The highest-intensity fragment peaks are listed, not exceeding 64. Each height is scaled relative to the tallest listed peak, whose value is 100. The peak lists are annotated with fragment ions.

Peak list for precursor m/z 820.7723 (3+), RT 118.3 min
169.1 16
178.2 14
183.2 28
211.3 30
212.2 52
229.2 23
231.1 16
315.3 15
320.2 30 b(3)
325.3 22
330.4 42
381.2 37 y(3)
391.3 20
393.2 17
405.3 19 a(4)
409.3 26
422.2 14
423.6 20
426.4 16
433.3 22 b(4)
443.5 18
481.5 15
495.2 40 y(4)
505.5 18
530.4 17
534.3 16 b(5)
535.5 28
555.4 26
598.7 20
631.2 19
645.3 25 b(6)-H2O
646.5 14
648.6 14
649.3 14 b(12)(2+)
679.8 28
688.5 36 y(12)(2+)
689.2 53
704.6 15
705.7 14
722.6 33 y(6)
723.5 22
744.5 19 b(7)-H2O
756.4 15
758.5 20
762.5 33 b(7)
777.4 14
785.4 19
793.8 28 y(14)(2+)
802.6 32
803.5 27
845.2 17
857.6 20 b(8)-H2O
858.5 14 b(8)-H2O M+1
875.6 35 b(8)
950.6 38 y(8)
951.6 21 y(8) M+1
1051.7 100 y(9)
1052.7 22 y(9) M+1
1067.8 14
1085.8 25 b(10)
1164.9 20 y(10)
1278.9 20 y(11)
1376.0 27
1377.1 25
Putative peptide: FGDITEVIPLPNLTEVQVNSFK (0.99)
Modifications: none
Calculated monoisotopic mass: 2459.2948 Da
Error: +0.1 ppm
Share of listed intensity explained: 42%
Bond coverage: 13 of 21
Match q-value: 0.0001
From protein: DNA-directed RNA polymerase subunit beta (rpoB, Q9RVV9)
Organism: Deinococcus radiodurans
Stretches of unproven order: F1-D3, E6-V7, P9-L10, E15-V16, Q17-V18, S20-K22

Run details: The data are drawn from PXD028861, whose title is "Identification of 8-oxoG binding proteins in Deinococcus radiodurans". The sample derives from Deinococcus radiodurans R1 = ATCC 13939 = DSM 20539. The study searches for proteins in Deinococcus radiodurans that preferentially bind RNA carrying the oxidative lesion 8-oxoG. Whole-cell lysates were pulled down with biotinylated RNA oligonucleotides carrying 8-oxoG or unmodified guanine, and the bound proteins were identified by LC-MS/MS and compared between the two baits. Sample details: strain: R1 (ATCC 13939); material: whole-cell lysate; genotype: wild type; treatment: 8-oxoG-modified RNA bait; medium: TGY; time: harvested at OD600 0.8; extract: RNA affinity pull-down eluate. Protein cleavage by trypsin. Ion dissociation was performed by HCD. Fragment masses are of low resolution, good to about 0.5 m/z.